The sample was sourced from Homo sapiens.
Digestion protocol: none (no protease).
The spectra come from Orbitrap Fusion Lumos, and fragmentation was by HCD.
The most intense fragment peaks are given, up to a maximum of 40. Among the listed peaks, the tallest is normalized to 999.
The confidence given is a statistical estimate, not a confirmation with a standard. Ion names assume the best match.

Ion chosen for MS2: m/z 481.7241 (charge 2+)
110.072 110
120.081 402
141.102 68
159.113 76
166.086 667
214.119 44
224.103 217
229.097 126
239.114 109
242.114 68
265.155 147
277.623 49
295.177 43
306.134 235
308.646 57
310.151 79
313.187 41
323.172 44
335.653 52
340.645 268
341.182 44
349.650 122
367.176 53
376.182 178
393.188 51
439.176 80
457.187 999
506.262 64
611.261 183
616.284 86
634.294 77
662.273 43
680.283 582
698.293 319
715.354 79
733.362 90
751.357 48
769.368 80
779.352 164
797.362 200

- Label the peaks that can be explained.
  166.086: y1 +F | 265.155: y2 +V | 506.262: y5 +PGS | 239.114: b2 +HT | 310.151: b3 +A | 457.187: b4 +M(+15.99) | 229.097: b4²⁺ | 277.623: b5²⁺ +P | 611.261: b6 +G | 306.134: b6²⁺ | 698.293: b7 +S | 349.650: b7²⁺ | 797.362: b8 +V | 393.188: b4-CH4SO | 439.176: b4-H2O | 634.294: b7-CH4SO | 680.283: b7-H2O | 340.645: b7-H2O²⁺ | 733.362: b8-CH4SO | 779.352: b8-H2O | 769.368: a8 | 224.103: int PGS-H2O | 242.114: int PGS | 341.182: int PGSV | 110.072: imm(H) | 120.081: imm(F)

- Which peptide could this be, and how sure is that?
  - HTAM(+15.99)PGSVF | 99%

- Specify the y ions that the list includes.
  y1, y2 and y5.

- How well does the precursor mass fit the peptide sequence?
  Calculation gives m/z 481.7237, hence an error of +0.9 ppm.